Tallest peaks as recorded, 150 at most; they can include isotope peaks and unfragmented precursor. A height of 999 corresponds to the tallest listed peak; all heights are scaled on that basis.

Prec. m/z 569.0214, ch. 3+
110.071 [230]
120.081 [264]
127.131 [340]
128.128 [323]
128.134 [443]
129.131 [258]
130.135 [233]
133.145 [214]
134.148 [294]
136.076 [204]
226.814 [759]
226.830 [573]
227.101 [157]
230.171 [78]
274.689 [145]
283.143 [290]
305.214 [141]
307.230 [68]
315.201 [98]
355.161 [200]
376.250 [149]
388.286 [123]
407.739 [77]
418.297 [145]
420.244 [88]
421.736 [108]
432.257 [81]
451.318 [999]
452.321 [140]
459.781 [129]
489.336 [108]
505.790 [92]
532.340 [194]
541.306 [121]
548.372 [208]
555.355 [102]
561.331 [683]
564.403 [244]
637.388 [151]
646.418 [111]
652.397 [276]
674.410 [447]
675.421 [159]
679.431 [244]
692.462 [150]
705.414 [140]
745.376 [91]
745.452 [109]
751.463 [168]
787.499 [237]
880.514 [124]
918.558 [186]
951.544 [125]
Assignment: (tmtpro)-AANLLPEQIK(tmtpro) (99%)
PTMs: a TMTpro tag on the N-terminus and a TMTpro tag on K10
Formula: C65[13C]14H135N15[15N]4O21
Monoisotopic mass: 1704.0431 Da
Precursor mass error: -0.4 ppm
Cleavages seen: 7 of 9
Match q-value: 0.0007
Organism: Bdellovibrio bacteriovorus
Ions assigned:
ion	m/z
y1	451.318
b3	561.331
b4	674.410
reporter	128.134
reporter	127.131
reporter	128.128
reporter	134.148
reporter	129.131
y2	564.403
b5	787.499
reporter	130.135
reporter	133.145
int(PEQ)	355.161
y5	918.558
y3	692.462
b1	376.250
whole tag	305.214
y1 13C	452.321
y5^2	459.781
a4	646.418

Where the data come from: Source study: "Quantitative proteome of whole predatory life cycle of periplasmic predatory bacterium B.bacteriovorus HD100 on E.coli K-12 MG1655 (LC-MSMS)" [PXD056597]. Biological source: Bdellovibrio bacteriovorus HD100. Digestion: trypsin. The spectra were recorded on Orbitrap Fusion Lumos.